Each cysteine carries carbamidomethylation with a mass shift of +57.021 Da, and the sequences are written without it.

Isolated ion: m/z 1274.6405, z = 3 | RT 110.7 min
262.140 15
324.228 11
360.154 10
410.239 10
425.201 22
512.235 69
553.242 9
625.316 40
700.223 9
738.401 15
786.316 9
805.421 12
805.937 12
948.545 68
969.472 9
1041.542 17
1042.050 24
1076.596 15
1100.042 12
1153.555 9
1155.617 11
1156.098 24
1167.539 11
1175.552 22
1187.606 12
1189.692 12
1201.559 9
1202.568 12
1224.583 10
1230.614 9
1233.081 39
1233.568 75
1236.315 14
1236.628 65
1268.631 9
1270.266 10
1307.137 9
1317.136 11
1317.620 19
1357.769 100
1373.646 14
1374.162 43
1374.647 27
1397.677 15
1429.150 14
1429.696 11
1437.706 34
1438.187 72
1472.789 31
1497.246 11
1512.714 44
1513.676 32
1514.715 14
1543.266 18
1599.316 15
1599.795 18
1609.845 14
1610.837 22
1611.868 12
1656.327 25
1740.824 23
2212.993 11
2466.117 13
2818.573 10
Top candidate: DFPIANGDRQSPVDIDTATAQHDPALQPLLISYDK
Reliability: 90%
Molecular formula: C168H261N45O57; Theoretical neutral mass: 3820.8908 Da; Mass error: +2.3 ppm; Order not shown by the fragments: D1-P3, I4-S11, P12-V13, I15-D16, T17-Q21, P24-A25, P28-L29, D34-K35
Peak assignments: y12 1357.769; y4 512.235; y8 948.545; b14 1512.714; y5 625.316; b23++ 1233.081; b27++ 1437.706; y13 1472.789; y19++ isotope 1042.050; b16 1740.824; y14 isotope 1610.837; y3 425.201; b22++ 1175.552; y19++ 1041.542; y2 262.140; y9 1076.596; b30++ 1599.316; y6 738.401; b13 1397.677; b27-NH3++ 1429.150; b26++ 1373.646; y14 1609.845; y14++ 805.421; b11 isotope 1202.568; y10 1189.692; y21++ 1155.617; b25++ 1317.136; int PLL 324.228; b3 360.154; int PALQ 410.239; parent-H2O+++ 1268.631; b11 1201.559

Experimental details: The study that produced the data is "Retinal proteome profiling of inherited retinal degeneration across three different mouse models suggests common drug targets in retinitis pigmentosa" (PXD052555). Sample from Mus musculus. Conditions of this sample: material: retina; genotype: Pde6b rd10 homozygous; health: retinitis pigmentosa model; time: postnatal day 38; setting: dark rearing to postnatal day 28, then cyclic light rearing for 9 days; sex: male. Proteins were subjected to digestion with trypsin. These are HCD spectra acquired on Q Exactive.